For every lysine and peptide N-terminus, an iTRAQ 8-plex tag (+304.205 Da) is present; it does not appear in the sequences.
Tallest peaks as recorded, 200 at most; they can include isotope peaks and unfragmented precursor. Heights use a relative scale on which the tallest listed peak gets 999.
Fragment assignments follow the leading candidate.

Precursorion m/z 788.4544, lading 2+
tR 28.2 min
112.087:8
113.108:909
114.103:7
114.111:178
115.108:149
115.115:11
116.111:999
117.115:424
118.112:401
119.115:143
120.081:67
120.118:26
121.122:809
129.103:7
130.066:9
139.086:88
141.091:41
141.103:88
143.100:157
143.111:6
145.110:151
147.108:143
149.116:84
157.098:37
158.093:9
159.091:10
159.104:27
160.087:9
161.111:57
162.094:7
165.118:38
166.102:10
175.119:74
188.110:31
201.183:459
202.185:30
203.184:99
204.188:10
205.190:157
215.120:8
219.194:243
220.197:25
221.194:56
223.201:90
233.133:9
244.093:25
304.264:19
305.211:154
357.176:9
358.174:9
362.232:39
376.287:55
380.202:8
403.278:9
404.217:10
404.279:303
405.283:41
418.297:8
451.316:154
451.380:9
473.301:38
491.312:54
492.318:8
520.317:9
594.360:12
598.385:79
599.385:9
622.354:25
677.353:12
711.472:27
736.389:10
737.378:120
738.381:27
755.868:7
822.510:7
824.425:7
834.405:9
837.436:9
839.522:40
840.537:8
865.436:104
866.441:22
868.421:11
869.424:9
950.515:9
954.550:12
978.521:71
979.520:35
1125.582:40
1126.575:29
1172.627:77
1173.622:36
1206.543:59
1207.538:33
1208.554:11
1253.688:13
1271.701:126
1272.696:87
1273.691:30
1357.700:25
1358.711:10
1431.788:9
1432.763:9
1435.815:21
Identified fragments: y1 +K = 451.316, y2 +F = 598.385, y3 +L = 711.472, y4 +Q = 839.522, y5 +D = 954.550, y7 +SM = 1172.627, b1 +V = 404.279, b2 +S = 491.312, b3 +M = 622.354, b4 +D = 737.378, b5 +Q = 865.436, b6 +L = 978.521, b7 +F = 1125.582, y4-NH3 = 822.510, b2-H2O = 473.301, a1 = 376.287, a3 = 594.360, a5 = 837.436, internal DQL = 357.176, whole tag = 305.211, reporter = 113.108, reporter = 114.103, reporter = 114.111, reporter = 115.108, reporter = 115.115, reporter = 116.111, reporter = 117.115, reporter = 118.112, reporter = 119.115, reporter = 120.118, reporter = 121.122, b1+i = 405.283, b2+i = 492.318, y2+i = 599.385, b4+i = 738.381, b5+i = 866.441, b6+i = 979.520, y7+i = 1173.622
Candidate peptides:
* VSMDQLFK - 99%
Modifications: only the fixed ones | Calculated monoisotopic mass: 1574.8952 Da | Matched intensity: 65% | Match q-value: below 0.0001 | Protein: Peroxiredoxin-5 (A0A3Q1F747) | Position in protein: 51-58 | Precursor neutral mass: 1574.894 Da | Residues whose order the peaks leave open: none

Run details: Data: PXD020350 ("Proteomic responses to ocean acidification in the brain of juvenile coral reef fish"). Organism of origin: Acanthochromis polyacanthus. Recorded for this sample: material: whole brain; time: juvenile, 5 weeks old; extract: protein, tryptic peptides, SCX fractionated; mixed channels: control and elevated CO2 (short-term, long-term, inter-generational) for sensitive and tolerant parental phenotypes. Digestion was done with trypsin. The experiment used Q Exactive HF as its mass spectrometer.